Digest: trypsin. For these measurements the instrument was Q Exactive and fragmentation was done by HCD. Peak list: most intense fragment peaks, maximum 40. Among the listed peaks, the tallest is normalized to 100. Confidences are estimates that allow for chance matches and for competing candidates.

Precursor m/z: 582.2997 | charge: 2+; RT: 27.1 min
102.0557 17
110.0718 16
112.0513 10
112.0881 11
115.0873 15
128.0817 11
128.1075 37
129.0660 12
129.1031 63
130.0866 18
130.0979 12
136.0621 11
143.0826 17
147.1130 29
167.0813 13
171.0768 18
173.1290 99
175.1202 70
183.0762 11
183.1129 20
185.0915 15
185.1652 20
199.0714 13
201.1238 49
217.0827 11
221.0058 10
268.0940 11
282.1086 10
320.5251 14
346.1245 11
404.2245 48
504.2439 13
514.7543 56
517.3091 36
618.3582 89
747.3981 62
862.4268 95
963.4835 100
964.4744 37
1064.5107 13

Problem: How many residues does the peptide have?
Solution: Residues: 10.

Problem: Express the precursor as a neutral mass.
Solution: Result 1162.585 Da; calc: (m/z − 1.00728) × 2.

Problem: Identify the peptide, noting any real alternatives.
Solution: VTTN(deam)ETITQR, probability 99%

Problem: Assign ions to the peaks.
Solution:
imm. E	102.0557
imm. R-NH3	112.0881
a(2)+	173.1290
y(1)+	175.1202
b(2)-H2O+	183.1129
internal TN(deam)-H2O	199.0714
b(2)+	201.1238
internal TN(deam)	217.0827
internal TN(deam)E	346.1245
y(3)+	404.2245
y(4)+	517.3091
y(5)+	618.3582
y(6)+	747.3981
y(7)+	862.4268
y(8)+	963.4835
y(9)+	1064.5107

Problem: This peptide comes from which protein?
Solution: Relative of woc, isoform C (row, A0A0B4KER0), residues 559 to 568.

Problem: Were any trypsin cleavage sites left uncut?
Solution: No site was missed.

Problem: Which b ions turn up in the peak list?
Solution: b2.

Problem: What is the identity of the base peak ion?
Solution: m/z 963.4835: y(8)+, the last 8 residues (TNETITQR), charge 1+.